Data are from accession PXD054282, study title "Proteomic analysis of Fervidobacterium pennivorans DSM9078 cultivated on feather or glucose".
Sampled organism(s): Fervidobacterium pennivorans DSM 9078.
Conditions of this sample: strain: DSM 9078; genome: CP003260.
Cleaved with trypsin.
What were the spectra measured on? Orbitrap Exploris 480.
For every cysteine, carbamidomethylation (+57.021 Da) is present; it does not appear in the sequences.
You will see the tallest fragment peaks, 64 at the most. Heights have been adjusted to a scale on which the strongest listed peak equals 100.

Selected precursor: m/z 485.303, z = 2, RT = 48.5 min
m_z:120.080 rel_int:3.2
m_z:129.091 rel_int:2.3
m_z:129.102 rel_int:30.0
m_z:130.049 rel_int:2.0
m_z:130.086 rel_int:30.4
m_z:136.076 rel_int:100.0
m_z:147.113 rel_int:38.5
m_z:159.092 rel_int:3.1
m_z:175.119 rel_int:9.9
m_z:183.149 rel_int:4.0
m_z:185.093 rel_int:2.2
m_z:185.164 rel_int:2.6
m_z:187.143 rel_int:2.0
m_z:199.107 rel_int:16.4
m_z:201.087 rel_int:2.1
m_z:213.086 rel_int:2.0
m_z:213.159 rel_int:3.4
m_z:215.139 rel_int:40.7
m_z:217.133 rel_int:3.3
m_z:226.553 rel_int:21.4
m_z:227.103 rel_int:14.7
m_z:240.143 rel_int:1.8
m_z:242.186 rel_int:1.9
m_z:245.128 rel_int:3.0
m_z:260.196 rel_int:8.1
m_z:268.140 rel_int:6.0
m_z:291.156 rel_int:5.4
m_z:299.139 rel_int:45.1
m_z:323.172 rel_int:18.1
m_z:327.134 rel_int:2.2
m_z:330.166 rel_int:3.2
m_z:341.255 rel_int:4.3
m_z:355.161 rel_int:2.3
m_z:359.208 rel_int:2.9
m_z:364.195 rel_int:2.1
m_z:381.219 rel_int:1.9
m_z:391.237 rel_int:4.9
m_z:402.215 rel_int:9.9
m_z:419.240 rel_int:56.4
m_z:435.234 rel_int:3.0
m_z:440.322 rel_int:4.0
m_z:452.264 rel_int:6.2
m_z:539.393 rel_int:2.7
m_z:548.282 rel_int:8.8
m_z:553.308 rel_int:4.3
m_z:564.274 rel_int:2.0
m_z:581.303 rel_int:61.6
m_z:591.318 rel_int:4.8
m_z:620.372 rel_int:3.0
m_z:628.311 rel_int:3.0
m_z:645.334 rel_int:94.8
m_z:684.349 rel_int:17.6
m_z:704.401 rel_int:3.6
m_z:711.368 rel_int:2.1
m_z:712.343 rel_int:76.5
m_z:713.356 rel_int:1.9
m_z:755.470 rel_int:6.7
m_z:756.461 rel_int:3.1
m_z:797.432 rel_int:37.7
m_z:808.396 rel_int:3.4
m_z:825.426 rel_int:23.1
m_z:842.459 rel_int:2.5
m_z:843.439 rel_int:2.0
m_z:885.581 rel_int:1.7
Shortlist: {"KVIVVTDPV": "65%"}
Observed mass: 968.591 Da
Labelled peaks:
215.139,y2
330.166,y3
341.255,b3
440.322,b4
539.393,b5
755.470,b7